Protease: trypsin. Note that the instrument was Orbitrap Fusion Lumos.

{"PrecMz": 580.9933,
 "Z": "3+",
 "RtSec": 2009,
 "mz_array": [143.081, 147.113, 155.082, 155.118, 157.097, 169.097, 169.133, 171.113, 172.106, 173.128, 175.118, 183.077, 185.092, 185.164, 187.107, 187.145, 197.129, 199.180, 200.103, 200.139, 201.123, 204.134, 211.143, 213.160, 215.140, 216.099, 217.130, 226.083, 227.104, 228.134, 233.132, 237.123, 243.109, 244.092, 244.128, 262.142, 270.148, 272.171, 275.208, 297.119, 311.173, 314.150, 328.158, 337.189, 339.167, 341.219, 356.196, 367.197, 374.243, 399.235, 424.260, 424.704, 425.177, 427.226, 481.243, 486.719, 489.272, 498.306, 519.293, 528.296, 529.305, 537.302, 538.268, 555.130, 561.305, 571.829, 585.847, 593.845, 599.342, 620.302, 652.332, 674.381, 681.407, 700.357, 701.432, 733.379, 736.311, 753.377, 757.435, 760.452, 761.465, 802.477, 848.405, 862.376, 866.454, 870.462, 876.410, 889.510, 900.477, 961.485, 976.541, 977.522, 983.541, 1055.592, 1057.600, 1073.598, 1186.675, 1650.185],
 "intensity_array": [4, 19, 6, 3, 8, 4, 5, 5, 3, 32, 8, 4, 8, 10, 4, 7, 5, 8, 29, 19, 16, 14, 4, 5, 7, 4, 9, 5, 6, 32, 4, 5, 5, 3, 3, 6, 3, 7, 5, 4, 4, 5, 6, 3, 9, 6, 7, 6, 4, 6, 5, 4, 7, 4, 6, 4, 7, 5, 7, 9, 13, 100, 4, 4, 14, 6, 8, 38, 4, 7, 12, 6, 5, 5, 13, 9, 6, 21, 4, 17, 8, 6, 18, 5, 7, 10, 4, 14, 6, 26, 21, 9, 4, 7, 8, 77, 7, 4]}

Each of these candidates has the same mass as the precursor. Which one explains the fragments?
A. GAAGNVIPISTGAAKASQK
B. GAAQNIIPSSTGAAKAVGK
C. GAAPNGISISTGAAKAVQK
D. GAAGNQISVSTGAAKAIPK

Option B.

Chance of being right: 99%
Assignments: 147.113 y1 | 172.106 a3 | 187.107 y2-NH3 | 200.103 b3 | 204.134 y2 | 228.134 int AVG | 328.158 b4 | 341.219 int NII | 356.196 int QNI | 374.243 y4 | 425.177 b5-NH3 | 528.296 y12-H2O^2 | 537.302 y12^2 | 538.268 b6-NH3 | 593.845 y13^2 | 701.432 y8 | 802.477 y9 | 889.510 y10 | 976.541 y11 | 1055.592 y12-H2O | 1073.598 y12 | 1186.675 y13